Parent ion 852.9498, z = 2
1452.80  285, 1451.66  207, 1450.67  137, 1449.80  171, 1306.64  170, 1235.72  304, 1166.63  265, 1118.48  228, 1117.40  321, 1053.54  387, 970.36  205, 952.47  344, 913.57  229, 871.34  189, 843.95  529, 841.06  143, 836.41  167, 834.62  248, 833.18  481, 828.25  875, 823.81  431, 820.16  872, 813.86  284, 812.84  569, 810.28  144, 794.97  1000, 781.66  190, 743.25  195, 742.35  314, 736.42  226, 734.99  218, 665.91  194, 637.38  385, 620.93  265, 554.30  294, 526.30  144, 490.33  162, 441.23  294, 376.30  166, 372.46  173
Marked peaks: {"376.30": "y1", "490.33": "y2", "637.38": "y3", "736.42": "y4", "952.47": "y6", "1053.54": "y7", "1166.63": "y8", "1235.72": "y9-H3PO4", "1306.64": "y10-H3PO4", "441.23": "b3-H3PO4", "554.30": "b4-H3PO4", "742.35": "b6-H3PO4", "871.34": "b7-H3PO4", "843.95": "parent-H2O^2", "743.25": "b6-H3PO4 13C"}
Putative IDs:
#1 (+229.16)-AAS(+79.97)ITSEVFNK(+229.16) (0.99)
Mods: a TMT 6/10/11-plex tag on the N-terminus, phosphorylation on S3 and a TMT 6/10/11-plex tag on K11
Molecular formula: C67[13C]8H124N15[15N]2O25P
Mass error: -3.0 ppm
Intensity explained: 34%
Cleavages seen: 7 of 10
Organism: Homo sapiens
Order not fixed by the main ion series: A1-S3, S6-E7

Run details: Sample source (organism): Homo sapiens. Sample details: strain: HEK293T; material: cells; extract: phosphopeptide enrichment (Fe-NTA); fraction: 6. Cleavage enzyme: trypsin. Data were collected with CID fragmentation on Orbitrap Fusion Lumos. The fragment scans are low resolution (about ±0.5 m/z).